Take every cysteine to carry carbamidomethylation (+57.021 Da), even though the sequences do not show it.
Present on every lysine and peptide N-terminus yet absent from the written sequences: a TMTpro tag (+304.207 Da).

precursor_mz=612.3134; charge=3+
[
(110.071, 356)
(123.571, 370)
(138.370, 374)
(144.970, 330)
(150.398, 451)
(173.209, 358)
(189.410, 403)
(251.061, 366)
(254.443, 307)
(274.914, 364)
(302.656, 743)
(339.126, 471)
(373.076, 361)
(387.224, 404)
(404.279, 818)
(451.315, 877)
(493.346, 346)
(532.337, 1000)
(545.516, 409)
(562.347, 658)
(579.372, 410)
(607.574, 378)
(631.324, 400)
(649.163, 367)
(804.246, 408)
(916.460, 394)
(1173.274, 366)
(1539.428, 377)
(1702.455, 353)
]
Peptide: VQES[Phospho]ADELQK (99%)
Mods: phosphorylation on S4 | Chemical formula: C63[13C]14H130N15[15N]4O29P | Theoretical neutral mass: 1833.9371 Da | Precursor mass error: -10.2 ppm | Matched intensity: 31% | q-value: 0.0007 | Species: Homo sapiens | Measured neutral mass: 1833.918 Da | Residues whose order the peaks leave open: E3-L8
Peak assignments:
- b1, 404.279
- y1, 451.315
- b2, 532.337
- y2-NH3, 562.347
- y2, 579.372
- b6-H3PO4, 916.460

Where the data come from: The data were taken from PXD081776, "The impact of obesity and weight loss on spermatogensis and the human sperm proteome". Source species: Homo sapiens. Peptides were generated by digestion with trypsin. Mass spectrometer: Q Exactive. Fragmentation method: HCD.